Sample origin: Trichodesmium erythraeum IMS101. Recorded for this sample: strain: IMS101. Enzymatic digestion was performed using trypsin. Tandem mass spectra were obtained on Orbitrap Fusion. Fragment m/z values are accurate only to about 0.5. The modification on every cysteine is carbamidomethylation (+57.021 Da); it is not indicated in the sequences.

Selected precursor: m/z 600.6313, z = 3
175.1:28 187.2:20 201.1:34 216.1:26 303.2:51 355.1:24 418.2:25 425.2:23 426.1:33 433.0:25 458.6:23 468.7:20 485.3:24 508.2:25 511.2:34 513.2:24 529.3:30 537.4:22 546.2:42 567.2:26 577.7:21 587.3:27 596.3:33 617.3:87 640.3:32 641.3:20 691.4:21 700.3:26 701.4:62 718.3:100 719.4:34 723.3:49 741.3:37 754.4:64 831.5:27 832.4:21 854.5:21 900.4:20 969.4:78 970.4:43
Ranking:
  SQSAHETIDLTAQDGVK | 99%
Modifications: none | Formula: C74H122N22O30 | Intensity explained: 55% | Bonds covered: 11 of 16 | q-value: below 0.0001 | From protein: Alanine--tRNA ligase (alaS, Q10VG8) | Taxon: Trichodesmium erythraeum | Precursor neutral mass: 1798.872 Da | Order not shown by the fragments: S1-Q2, S3-H5, G15-K17
Identified fragments:
303.2	y3
418.2	y4
546.2	y5
617.3	y6
718.3	y7
831.5	y8
216.1	b2
511.2	b5
640.3	b6
741.3	b7
854.5	b8
969.4	b9
485.3	b9²⁺
700.3	y7-H2O
723.3	b7-H2O
529.3	y5-NH3 or y15³⁺
719.4	y7 isotope
970.4	b9 isotope